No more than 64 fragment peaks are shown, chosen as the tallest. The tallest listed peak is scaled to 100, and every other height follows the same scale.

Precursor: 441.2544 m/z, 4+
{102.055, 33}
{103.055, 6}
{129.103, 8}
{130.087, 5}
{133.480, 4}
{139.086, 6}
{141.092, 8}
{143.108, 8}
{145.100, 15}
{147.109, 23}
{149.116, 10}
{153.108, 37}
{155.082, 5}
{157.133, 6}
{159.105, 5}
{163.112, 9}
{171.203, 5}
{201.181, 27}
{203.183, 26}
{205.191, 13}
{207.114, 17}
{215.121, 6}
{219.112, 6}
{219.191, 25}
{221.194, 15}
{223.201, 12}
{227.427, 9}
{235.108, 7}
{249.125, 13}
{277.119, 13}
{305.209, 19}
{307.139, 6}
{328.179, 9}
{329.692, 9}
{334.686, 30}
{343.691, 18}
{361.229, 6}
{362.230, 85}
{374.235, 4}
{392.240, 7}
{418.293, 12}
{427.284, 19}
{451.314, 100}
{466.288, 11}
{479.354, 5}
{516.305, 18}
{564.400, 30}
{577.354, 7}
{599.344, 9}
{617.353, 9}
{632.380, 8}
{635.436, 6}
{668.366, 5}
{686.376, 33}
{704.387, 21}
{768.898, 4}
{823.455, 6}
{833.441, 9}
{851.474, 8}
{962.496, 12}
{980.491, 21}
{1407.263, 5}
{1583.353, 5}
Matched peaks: 102.055 is immonium E, 305.209 is cleaved tag, 362.230 is b1, 451.314 is y1, 516.305 is b3, 564.400 is y2, 599.344 is b4-18, 617.353 is b4, 635.436 is y3, 686.376 is b5-18, 704.387 is b5, 833.441 is b6-18, 962.496 is b7-18, 980.491 is b7
Best match: [iTRAQ8plex]-GPGTSFEFALK[iTRAQ8plex] - 0.99
Theoretical neutral mass: 1760.9922 Da
Share of listed intensity explained: 43%
Bond coverage: 8 of 10
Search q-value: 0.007
Neutral mass: 1760.988 Da

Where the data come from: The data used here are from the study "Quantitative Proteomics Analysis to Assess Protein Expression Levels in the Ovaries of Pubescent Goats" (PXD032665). Organism: Capra hircus. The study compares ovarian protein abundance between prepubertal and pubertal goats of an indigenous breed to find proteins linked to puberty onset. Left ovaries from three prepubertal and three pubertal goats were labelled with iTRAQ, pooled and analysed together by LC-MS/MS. Sample conditions: strain: Anhui white goat; material: ovary; itraq mix: prepubertal and pubertal ovaries. Proteolysis: trypsin. Which instrument? Q Exactive HF.